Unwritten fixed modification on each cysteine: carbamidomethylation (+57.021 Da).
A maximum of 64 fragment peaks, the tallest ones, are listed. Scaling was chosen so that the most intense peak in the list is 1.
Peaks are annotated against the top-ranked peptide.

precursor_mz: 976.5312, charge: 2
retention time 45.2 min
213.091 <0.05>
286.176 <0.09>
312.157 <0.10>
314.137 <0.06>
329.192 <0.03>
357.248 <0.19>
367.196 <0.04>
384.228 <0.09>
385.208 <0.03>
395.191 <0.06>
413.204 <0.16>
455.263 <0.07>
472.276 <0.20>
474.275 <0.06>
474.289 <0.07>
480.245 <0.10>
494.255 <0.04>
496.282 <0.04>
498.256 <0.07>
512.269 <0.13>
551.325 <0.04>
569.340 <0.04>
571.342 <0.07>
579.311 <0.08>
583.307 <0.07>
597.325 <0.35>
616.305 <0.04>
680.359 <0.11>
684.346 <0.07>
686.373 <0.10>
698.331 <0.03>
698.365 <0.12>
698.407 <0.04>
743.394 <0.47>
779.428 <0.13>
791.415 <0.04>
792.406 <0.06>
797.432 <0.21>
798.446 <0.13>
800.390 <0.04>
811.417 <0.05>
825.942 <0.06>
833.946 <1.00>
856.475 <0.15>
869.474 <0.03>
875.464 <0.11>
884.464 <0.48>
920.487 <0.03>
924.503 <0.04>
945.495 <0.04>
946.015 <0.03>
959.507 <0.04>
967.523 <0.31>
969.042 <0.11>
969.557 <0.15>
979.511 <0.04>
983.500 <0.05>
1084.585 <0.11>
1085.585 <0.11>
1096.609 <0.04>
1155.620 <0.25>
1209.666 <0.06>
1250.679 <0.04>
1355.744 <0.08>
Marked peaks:
y3: 357.248
y4: 472.276
y5: 571.342
y6: 686.373
y7: 743.394
y8: 856.475
y9: 969.557
y10: 1084.585
y11: 1155.620
y13: 1355.744
y16^2: 833.946
y17^2: 884.464
b3: 286.176
b5: 498.256
b6: 597.325
b7: 698.365
b8: 797.432
b10: 983.500
b12: 1209.666
y17-H2O^2: 875.464
b5-H2O: 480.245
b6-H2O: 579.311
b7-H2O: 680.359
b8-H2O: 779.428
precursor-H2O^2: 967.523
int. IGDV: 385.208
int. TPDV: 413.204
int. PDVTV: 512.269
int. PDVTVA: 583.307
y10+i: 1085.585
Call: LATPDVTVADLIGDVDPIK 99%
Modified residues: none; Formula: C87H146N20O30; Calculated mass: 1951.0514 Da; Error: -1.8 ppm; Share of listed intensity explained: 75%; Measured neutral mass: 1951.048 Da; Residues whose order the peaks leave open: L1-A2, P4-D5, P17-K19

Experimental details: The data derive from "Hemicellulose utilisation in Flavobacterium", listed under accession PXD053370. Origin (species): Flavobacterium sp. F52. The sample: strain: DSM2064 (UW101); material: whole cells; medium: minimal A medium with glucose. The proteins underwent trypsin digestion. Run on Orbitrap Fusion.